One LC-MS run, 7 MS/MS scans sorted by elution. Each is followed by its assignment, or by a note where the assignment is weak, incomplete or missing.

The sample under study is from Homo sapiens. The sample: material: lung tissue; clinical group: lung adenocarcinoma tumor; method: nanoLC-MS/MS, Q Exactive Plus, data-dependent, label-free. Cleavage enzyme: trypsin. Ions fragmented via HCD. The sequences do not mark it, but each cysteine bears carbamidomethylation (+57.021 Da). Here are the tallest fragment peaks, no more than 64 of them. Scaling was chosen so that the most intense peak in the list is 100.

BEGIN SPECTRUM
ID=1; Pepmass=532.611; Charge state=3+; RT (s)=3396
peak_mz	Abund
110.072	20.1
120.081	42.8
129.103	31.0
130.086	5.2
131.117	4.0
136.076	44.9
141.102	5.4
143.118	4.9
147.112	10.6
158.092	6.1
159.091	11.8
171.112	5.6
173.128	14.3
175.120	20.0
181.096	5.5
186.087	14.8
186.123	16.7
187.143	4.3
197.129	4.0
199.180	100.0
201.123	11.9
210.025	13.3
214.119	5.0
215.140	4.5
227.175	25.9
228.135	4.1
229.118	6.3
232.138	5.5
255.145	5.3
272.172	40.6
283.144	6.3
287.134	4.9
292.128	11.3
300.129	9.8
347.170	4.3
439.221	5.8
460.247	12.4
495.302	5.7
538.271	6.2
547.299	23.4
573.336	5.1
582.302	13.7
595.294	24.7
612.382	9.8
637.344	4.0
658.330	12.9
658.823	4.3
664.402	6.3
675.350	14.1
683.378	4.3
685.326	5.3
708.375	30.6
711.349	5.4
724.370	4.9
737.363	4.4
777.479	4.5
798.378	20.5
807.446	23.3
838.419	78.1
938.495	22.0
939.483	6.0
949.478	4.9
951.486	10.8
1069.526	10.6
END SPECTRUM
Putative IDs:
1. LINANMMVLGHEPR with an M+1 precursor (confidence 0.75)
2. LIN[Deamidated]ANMMVLGHEPR (confidence 0.05)
3. LINAN[Deamidated]MMVLGHEPR (confidence 0.05)
Protein: 26S proteasome non-ATPase regulatory subunit 14 (PSMD14, O00487)
Labelled peaks, assuming the first: 199.180 -> a2, 272.172 -> y2, 708.375 -> y6, 227.175 -> b2, 595.294 -> y5, 807.446 -> y7, 938.495 -> y8, 110.072 -> immonium H, 175.120 -> y1, 1069.526 -> y9, 300.129 -> internal-NAN, 538.271 -> y4, 158.092 -> y1-NH3, 255.145 -> y2-NH3

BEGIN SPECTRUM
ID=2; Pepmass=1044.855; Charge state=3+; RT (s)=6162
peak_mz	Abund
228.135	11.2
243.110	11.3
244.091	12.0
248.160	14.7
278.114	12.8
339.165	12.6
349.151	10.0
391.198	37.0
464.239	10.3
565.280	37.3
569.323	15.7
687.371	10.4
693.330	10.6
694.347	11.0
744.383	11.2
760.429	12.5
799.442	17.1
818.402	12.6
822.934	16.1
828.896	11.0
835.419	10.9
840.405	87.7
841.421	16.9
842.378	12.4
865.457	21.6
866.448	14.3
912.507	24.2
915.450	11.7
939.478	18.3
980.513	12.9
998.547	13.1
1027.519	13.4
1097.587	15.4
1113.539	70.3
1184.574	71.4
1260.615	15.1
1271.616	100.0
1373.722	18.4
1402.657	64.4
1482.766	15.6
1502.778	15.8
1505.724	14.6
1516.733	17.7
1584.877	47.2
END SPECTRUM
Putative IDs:
1. LKSENQVLGQYIENLMSASSVFQTTDTK with an M+1 precursor (confidence 0.90)
Modified residues: none
Molecular formula: C135H219N35O48S
Protein: Short coiled-coil protein (SCOC, Q9UIL1)
Labelled peaks: 1271.616 -> y12, 840.405 -> y7, 1184.574 -> y11, 1113.539 -> y10, 1402.657 -> y13, 565.280 -> y5, 912.507 -> b8, 865.457 -> b15++, 1373.722 -> b12, 939.478 -> y8, 799.442 -> b7, 1502.778 -> b13, 1097.587 -> b10, 248.160 -> y2, 244.091 -> internal-EN, 243.110 -> internal-NQ, 228.135 -> internal-QV, 693.330 -> y6, 687.371 -> b12++, 464.239 -> y4, 349.151 -> internal-GQY

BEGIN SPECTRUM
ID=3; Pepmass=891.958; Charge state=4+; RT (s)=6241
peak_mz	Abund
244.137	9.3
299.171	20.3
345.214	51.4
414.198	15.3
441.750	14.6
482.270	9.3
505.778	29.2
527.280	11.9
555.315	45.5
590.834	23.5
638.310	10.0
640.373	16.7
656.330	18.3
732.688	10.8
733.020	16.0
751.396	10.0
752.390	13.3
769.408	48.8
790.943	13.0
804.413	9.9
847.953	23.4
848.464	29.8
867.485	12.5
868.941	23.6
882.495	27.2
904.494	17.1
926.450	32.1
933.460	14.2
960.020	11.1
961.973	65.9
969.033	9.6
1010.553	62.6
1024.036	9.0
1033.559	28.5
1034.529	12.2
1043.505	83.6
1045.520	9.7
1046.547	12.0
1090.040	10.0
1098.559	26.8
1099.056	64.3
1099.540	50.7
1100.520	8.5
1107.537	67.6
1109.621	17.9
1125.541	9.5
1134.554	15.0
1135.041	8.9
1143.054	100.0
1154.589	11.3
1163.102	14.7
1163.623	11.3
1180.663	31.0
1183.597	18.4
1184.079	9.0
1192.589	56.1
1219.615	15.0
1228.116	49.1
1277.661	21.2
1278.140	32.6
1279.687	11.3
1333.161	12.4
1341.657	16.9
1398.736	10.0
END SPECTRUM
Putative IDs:
1. LEIGQDLIQVAVAQYADTVRPEFYFNTHPTK with an M+1 precursor (confidence 0.90)
Modified residues: none
Molecular formula: C163H247N41O49
Protein: Collagen alpha-3(VI) chain (COL6A3, P12111)
Labelled peaks: 1143.054 -> y19++, 1043.505 -> y17++, 1107.537 -> y18++, 961.973 -> y16++, 1010.553 -> b9, 1192.589 -> y20++, 345.214 -> y3, 1228.116 -> y21++, 769.408 -> b7, 926.450 -> y15++, 1180.663 -> b11, 882.495 -> b8, 868.941 -> y14++, 299.171 -> internal-IGQ, 656.330 -> b6, 1109.621 -> b10, 1341.657 -> y23++, 414.198 -> internal-IGQD, 752.390 -> b7-NH3, 1333.161 -> y23-NH3++, 1163.623 -> b11-NH3, 751.396 -> b7-H2O, 638.310 -> b6-H2O, 482.270 -> y4, 1184.079 -> y20-NH3++

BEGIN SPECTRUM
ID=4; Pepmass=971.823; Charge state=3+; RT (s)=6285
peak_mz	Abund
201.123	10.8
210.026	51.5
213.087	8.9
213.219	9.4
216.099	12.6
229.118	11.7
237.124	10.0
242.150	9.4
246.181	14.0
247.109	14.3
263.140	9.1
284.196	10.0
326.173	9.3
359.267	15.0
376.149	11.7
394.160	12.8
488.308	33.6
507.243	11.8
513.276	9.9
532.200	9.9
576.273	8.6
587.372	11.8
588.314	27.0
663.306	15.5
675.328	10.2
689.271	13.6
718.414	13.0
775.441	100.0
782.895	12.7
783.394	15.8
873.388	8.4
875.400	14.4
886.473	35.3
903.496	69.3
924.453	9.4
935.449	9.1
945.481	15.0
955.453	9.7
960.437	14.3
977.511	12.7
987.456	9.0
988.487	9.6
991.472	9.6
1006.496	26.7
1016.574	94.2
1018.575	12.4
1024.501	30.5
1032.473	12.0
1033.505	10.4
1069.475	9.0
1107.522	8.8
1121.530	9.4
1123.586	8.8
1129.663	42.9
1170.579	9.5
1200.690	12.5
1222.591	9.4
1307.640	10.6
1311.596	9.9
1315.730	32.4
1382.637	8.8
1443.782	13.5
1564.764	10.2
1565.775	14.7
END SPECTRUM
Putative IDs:
1. YTELSSPFVTESQQDALLQGMVELVK with an M+1 precursor (confidence 0.80)
2. YTELSSPFVTESQ[Deamidated]QDALLQGMVELVK (confidence 0.10)
A deamidated peptide is hard to tell from a heavier isotope of the unmodified one.
Protein: Nesprin-2 (SYNE2, Q8WXH0)
Labelled peaks, assuming the first: 775.441 -> y7, 1016.574 -> y9, 903.496 -> y8, 1129.663 -> y10, 886.473 -> y8-NH3, 488.308 -> y4, 1315.730 -> y12, 1024.501 -> b9, 1006.496 -> b9-H2O, 663.306 -> b6-H2O, 359.267 -> y3, 247.109 -> b2-H2O, 246.181 -> y2, 1443.782 -> y13, 718.414 -> y6, 394.160 -> b3, 216.099 -> internal-SQ, 1200.690 -> y11, 507.243 -> b4, 587.372 -> y5, 229.118 -> internal-VE, 376.149 -> b3-H2O, 201.123 -> internal-LS, 237.124 -> a2, 242.150 -> internal-LQ, 1107.522 -> b10-H2O, 576.273 -> b5-H2O

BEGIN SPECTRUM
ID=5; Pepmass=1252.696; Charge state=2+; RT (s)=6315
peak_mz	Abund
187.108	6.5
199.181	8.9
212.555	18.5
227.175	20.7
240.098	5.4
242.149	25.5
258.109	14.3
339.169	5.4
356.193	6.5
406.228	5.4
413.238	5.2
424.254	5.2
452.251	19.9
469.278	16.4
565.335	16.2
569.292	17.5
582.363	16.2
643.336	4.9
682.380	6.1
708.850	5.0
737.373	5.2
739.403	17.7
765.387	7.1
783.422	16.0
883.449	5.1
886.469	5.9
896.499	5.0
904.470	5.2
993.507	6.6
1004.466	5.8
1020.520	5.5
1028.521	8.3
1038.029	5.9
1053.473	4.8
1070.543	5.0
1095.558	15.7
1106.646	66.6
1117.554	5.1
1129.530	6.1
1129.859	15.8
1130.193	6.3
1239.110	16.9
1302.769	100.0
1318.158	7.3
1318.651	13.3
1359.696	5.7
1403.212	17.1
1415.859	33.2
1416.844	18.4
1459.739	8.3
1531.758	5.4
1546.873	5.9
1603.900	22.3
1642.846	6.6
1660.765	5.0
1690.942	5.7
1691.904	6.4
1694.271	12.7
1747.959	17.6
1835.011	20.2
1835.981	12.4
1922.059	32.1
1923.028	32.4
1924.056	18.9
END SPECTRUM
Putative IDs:
1. GAILNISSGSGMLPVPLLTIYSATK with an M+1 precursor (confidence 0.90)
Modified residues: none
Molecular formula: C113H191N27O34S
Protein: Very-long-chain 3-oxoacyl-CoA reductase (HSD17B12, Q53GQ0)
Labelled peaks: 1302.769 -> y12, 1106.646 -> y10, 1415.859 -> y13, 1922.059 -> y19, 242.149 -> b3, 1603.900 -> y15, 227.175 -> internal-IL, 1835.011 -> y18, 452.251 -> b5-NH3, 739.403 -> b8-NH3, 1747.959 -> y17, 569.292 -> y5, 469.278 -> b5, 565.335 -> b6-NH3, 582.363 -> b6, 783.422 -> y7, 199.181 -> internal-IL-CO, 682.380 -> y6, 1546.873 -> y14, 1690.942 -> y16, 406.228 -> y4, 883.449 -> b10-NH3, 1070.543 -> b12-H2O, 896.499 -> y8

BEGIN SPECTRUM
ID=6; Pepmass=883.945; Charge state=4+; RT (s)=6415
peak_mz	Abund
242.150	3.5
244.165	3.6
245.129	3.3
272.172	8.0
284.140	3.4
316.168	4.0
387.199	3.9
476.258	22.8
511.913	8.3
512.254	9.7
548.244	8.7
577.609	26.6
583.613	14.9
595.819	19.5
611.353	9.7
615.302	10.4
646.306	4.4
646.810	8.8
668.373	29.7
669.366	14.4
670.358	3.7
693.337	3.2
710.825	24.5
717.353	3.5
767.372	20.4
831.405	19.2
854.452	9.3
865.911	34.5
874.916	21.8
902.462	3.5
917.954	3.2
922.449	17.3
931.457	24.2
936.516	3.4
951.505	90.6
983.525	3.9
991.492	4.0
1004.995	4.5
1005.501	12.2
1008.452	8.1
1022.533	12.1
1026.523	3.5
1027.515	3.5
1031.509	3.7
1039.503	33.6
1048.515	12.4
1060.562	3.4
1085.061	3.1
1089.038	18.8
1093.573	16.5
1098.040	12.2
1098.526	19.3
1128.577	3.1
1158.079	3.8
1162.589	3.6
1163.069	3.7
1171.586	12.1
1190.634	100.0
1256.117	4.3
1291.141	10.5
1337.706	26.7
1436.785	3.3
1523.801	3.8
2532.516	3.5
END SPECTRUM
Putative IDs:
1. HDQDRDGALSPVELQSLFSVFPAAPWGPELPR with an M+1 precursor (confidence 0.90)
Modified residues: none
Molecular formula: C160H239N43O48
Protein: Mitochondrial Rho GTPase 2 (RHOT2, Q8IXI1)
Labelled peaks: 1190.634 -> y11, 951.505 -> y8, 865.911 -> b16-H2O++, 1039.503 -> b19-H2O++, 668.373 -> y6, 1337.706 -> y12, 710.825 -> b13++, 931.457 -> b17++, 476.258 -> y8++, 874.916 -> b16++, 767.372 -> b14++, 595.819 -> y11++, 831.405 -> b15++, 1089.038 -> b20-H2O++, 922.449 -> b17-H2O++, 1093.573 -> y10, 583.613 -> b16+++, 669.366 -> y12++, 1048.515 -> b19++, 1005.501 -> b18++ isotope, 1098.040 -> b20++, 1171.586 -> b21++, 1022.533 -> y9, 1291.141 -> b24++, 611.353 -> y5, 854.452 -> y7, 646.810 -> b12++ isotope, 548.244 -> b10++, 511.913 -> b14+++, 1008.452 -> b9, 272.172 -> y2, 1004.995 -> b18++, 646.306 -> b12++, 316.168 -> internal-FPA, 1523.801 -> y14, 1163.069 -> b21-NH3++, 1162.589 -> b21-H2O++, 242.150 -> internal-LQ, 284.140 -> internal-PW, 1436.785 -> y13, 245.129 -> internal-FP

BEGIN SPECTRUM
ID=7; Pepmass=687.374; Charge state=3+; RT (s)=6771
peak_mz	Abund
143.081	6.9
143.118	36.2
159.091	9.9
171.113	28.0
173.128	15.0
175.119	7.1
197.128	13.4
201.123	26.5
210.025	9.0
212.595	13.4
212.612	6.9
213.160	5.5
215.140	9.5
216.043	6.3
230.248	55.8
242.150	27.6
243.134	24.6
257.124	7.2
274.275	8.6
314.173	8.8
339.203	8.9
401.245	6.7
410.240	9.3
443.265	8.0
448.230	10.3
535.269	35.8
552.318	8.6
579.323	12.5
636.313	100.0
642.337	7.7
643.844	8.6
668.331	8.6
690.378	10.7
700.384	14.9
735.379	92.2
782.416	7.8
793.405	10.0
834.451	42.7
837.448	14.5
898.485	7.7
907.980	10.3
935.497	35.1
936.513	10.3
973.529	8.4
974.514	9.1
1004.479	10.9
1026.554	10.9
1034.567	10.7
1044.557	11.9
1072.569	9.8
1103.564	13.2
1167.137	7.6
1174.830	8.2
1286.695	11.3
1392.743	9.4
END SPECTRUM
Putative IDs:
1. GIASVLQ[Deamidated]ELNVTVVTSLCR (confidence 0.50)
2. GIASVLQELN[Deamidated]VTVVTSLCR (confidence 0.45)
The peaks do not settle the modification site.
Protein: Neutrophil elastase (ELANE, P08246)
Labelled peaks, assuming the first: 636.313 -> y5, 735.379 -> y6, 834.451 -> y7, 143.118 -> a2, 535.269 -> y4, 935.497 -> y8, 171.113 -> b2, 242.150 -> b3, 201.123 -> internal-VT, 243.134 -> internal-LQ[Deamidated], 173.128 -> internal-VT-CO, 1026.554 -> b10, 1034.567 -> y9, 448.230 -> y3, 215.140 -> internal-LQ[Deamidated]-CO, 410.240 -> b5-H2O, 175.119 -> y1, 213.160 -> internal-VL